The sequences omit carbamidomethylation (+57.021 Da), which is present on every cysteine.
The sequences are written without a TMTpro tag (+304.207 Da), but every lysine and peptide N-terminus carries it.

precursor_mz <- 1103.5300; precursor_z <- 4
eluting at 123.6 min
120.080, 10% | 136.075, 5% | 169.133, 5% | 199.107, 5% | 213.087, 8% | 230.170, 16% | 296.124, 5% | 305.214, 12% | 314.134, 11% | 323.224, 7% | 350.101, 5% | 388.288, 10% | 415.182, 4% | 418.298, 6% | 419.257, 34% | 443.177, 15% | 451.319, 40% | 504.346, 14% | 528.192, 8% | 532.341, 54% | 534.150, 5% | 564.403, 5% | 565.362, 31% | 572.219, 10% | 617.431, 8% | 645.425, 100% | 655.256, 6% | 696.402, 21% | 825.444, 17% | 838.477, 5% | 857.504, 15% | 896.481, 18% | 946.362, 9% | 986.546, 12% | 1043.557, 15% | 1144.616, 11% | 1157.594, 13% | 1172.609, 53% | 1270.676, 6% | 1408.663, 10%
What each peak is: 645.425 b3 | 532.341 b2 | 1172.609 b8 | 451.319 y1 | 419.257 b1 | 565.362 y2 | 696.402 y3 | 896.481 y5 | 825.444 y4 | 857.504 b5 | 443.177 int(EPTD) | 504.346 a2 | 1157.594 y7 | 305.214 cleaved tag | 986.546 b6 | 314.134 int(PTD) | 1144.616 a8 | 120.080 imm. F | 572.219 int(PTDEE) | 528.192 int(PDEGE) | 213.087 int(PD) | 617.431 a3 | 1270.676 y8 | 296.124 int(PTD-H2O) | 350.101 int(DSM(ox)) | 199.107 int(PT)
Peptide candidates:
  NILPDEGEPTDEETTGDISDSM(ox)DFVLLNFAEMNK (90%)
Molecular formula: C177[13C]14H298N40[15N]4O70S2
Theoretical neutral mass: 4410.0904 Da
Precursor mass error: +0.1 ppm
Share of listed intensity explained: 83%
Bonds covered: 13 of 33
Protein match: Vacuolar protein sorting-associated protein 35 (Vps35, Q9EQH3)
Residues: 159-192
Organism: Mus musculus

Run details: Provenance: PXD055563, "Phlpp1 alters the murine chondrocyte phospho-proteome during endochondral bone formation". The sample material stems from Mus musculus. Sample conditions: material: chondrocytes; extract: total protein (unenriched); fraction: 08. Protein digestion was performed with trypsin. Spectrometer: Orbitrap Fusion Lumos.